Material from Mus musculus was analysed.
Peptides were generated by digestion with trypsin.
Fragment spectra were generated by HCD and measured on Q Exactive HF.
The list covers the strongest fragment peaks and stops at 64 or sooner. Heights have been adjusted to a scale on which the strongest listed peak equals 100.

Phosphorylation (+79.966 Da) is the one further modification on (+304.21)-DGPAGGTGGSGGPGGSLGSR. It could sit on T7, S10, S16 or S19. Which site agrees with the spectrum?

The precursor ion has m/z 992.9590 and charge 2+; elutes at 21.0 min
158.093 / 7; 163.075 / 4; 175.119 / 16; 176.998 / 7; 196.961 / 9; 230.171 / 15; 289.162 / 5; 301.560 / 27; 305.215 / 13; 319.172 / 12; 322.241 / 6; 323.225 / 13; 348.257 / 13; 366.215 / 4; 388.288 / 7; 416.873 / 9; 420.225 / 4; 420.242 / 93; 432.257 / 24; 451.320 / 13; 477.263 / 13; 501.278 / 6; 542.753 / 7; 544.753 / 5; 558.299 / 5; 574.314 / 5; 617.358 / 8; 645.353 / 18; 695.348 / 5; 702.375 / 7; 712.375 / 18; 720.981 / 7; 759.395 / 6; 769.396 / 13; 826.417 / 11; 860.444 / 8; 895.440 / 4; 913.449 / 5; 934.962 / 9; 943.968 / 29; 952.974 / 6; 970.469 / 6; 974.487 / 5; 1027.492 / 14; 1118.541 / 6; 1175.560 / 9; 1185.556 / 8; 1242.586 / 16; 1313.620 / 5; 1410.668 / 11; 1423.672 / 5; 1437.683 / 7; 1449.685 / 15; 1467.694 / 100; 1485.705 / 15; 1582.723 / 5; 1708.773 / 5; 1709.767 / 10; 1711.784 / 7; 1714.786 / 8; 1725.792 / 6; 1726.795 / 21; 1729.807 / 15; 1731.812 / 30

S16 carries the modification: (+304.21)-DGPAGGTGGSGGPGGS(+79.97)LGSR. Placement on S16 fits y3 at 319.172 and y4 at 432.257; placement on S19 does not. The observation of b11 at 1118.541 and b12 at 1175.560 is consistent with S16 and inconsistent with S10. Judged by b7 at 860.444, b11 at 1118.541 and b12 at 1175.560, the fit is to S16 and not to T7.

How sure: 99%
Peak assignments:
* 158.093 = y1-NH3
* 175.119 = y1
* 305.215 = intact tag
* 319.172 = y3
* 420.242 = b1
* 432.257 = y4
* 477.263 = b2
* 501.278 = y5-H3PO4
* 558.299 = y6-H3PO4
* 574.314 = b3
* 617.358 = a4
* 645.353 = b4
* 702.375 = b5
* 712.375 = y8-H3PO4
* 759.395 = b6
* 769.396 = y9-H3PO4
* 826.417 = y10-H3PO4
* 860.444 = b7
* 913.449 = y11-H3PO4
* 943.968 = prec-H3PO4²⁺
* 970.469 = y12-H3PO4
* 974.487 = b9
* 1027.492 = y13-H3PO4
* 1118.541 = b11
* 1175.560 = b12
* 1185.556 = y15-H3PO4
* 1242.586 = y16-H3PO4
* 1313.620 = y17-H3PO4
* 1410.668 = y18-H3PO4
* 1467.694 = y19-H3PO4